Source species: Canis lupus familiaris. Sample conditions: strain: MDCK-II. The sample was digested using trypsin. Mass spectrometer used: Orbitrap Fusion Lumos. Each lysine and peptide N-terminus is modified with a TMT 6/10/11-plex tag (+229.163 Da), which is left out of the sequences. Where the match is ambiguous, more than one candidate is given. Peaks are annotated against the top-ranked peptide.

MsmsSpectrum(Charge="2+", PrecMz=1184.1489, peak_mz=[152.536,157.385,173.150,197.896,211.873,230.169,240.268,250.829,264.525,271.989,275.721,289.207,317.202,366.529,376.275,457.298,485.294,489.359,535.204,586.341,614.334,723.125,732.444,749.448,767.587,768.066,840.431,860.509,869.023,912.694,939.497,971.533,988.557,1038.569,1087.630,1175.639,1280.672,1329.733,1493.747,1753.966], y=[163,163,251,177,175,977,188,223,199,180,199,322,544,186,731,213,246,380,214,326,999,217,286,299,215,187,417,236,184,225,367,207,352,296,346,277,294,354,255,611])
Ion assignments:
m/z 376.28: y(1)
m/z 489.36: y(2)
m/z 732.44: y(4)
m/z 860.51: y(5)
m/z 988.56: y(6)
m/z 1087.63: y(7)
m/z 1329.73: y(9)
m/z 1753.97: y(13)
m/z 317.20: b(1)
m/z 485.29: b(3)
m/z 614.33: b(4)
m/z 840.43: b(6)
m/z 939.50: b(7)
m/z 1038.57: b(8)
m/z 1280.67: b(10)
m/z 971.53: y(6)-NH3
m/z 289.21: a(1)
m/z 457.30: a(3)
m/z 586.34: a(4)
m/z 1175.64: prec-NH3(2+)
m/z 230.17: intact tag
Plausible peptides:
1. SPAEPEVVNQVQQNELK [near certain, 99%]
Elemental formula: C97[13C]8H173N25[15N]2O34; Calculated monoisotopic mass: 2366.2847 Da; Mass error: -0.6 ppm; Share of listed intensity explained: 69%; Bond coverage: 12 of 16; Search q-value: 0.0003; Protein match: Inositol polyphosphate-5-phosphatase F (INPP5F, A0A8I3P4E4); Neutral mass: 2366.283 Da